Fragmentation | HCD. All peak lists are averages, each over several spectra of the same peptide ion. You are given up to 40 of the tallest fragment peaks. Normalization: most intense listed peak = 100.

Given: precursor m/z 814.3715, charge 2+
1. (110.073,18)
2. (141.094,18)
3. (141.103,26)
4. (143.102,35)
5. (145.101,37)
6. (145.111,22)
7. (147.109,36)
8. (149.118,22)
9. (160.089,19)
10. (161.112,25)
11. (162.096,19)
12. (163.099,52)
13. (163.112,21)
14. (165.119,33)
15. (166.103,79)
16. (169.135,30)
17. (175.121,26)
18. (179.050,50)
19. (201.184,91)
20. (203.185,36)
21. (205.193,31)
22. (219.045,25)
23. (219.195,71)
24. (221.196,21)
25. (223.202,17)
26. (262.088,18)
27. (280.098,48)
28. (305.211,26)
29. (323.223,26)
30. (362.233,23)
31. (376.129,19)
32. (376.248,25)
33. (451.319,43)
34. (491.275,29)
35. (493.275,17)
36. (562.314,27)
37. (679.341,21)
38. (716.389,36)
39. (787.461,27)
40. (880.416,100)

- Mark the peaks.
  {"y1": 179.05, "y2": 280.10, "b1": 362.23, "b2": 493.28, "b4": 679.34, "b6": 880.42, "y2-H2O": 262.09, "y3-H2O": 376.13, "tag ion": 305.21}

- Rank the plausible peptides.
  - [iTRAQ8plex]-GMGESNPVTGNTC[Carbamidomethyl] | 99%

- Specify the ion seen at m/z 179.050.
  The signal at m/z 179.050 corresponds to y1, namely the last residue (C), charge 1+.

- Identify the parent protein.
  Outer membrane protein A (ompA, P0A910), residues 299 to 311.

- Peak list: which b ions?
  b1, b2, b4 and b6.

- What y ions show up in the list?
  y1 and y2.